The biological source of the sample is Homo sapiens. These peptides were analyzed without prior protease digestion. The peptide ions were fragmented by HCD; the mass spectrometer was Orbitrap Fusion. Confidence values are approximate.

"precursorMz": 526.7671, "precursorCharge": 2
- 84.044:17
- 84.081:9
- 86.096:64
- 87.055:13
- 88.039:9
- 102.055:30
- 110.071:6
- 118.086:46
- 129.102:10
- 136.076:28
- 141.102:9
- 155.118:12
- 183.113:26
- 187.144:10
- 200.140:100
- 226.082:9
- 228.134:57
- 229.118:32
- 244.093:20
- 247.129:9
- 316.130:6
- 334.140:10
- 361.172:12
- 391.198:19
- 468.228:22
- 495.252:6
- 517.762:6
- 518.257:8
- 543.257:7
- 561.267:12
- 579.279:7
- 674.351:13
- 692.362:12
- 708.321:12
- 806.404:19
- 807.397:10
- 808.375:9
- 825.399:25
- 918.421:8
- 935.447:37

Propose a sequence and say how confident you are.
NIYSTLNEV, probability 0.99

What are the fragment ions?
m/z 84.04: immonium E-H2O
m/z 86.10: immonium L/I
m/z 87.06: a1
m/z 102.06: immonium E
m/z 118.09: y1
m/z 136.08: immonium Y
m/z 200.14: a2
m/z 226.08: int NE-H2O
m/z 228.13: b2
m/z 229.12: y2-H2O
m/z 244.09: int NE
m/z 247.13: y2
m/z 361.17: y3
m/z 391.20: b3
m/z 517.76: prec-H2O^2+
m/z 518.26: prec-NH3^2+
m/z 561.27: b5-H2O
m/z 579.28: b5
m/z 674.35: b6-H2O
m/z 692.36: b6
m/z 806.40: b7
m/z 808.38: y7-NH3
m/z 825.40: y7
m/z 918.42: b8-NH3
m/z 935.45: b8

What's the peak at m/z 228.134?
The ion b2 accounts for m/z 228.134: the first 2 residues (NI), charge 1+.

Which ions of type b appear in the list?
b2, b3, b5, b6, b7 and b8.

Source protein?
Adenosylhomocysteinase 3 (AHCYL2, Q96HN2), residues 259 to 267.